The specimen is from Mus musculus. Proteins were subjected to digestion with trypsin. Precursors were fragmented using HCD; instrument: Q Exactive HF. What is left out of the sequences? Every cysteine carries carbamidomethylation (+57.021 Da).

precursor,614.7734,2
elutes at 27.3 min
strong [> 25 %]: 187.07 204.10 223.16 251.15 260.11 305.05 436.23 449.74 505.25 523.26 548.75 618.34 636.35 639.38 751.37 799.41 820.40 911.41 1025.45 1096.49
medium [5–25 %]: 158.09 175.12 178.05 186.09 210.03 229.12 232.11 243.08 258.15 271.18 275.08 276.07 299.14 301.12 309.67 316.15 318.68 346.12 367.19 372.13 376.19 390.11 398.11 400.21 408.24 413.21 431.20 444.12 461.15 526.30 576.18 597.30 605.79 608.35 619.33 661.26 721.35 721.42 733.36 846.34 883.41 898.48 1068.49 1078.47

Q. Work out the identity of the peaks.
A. 751.37 (b7), 251.15 (b2), 636.35 (b6), 1025.45 (b9), 523.26 (b5), 911.41 (b8), 223.16 (a2), 436.23 (b4), 548.75 (b10^2+), 1096.49 (b10), 204.10 (y2), 618.34 (b6-18), 187.07 (y2-17), 505.25 (b5-18), 275.08 (CN internal), 276.07 (DC internal), 461.15 (y4-17), 376.19 (b7^2+), 1068.49 (a10), 390.11 (DCN internal), 186.09 (y2-18), 309.67 (b6-18^2+), 608.35 (a6), 733.36 (b7-18), 318.68 (b6^2+), 346.12 (CNA internal), 367.19 (b7-18^2+), 883.41 (a8), 576.18 (y5-17), 1078.47 (b10-18), 316.15 (SLD internal), 229.12 (LD internal), 301.12 (y3-17), 408.24 (a4)

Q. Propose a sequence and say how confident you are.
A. {"HLGQSLDCNAN": "near certain"}

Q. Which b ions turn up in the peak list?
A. b2, b4, b5, b6, b7, b8, b9 and b10.

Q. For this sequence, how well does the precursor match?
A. Theoretical m/z 614.7724; mass error +1.6 ppm.

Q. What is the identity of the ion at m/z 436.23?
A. m/z 436.23, ion b4, the first 4 residues (HLGQ), charge 1+.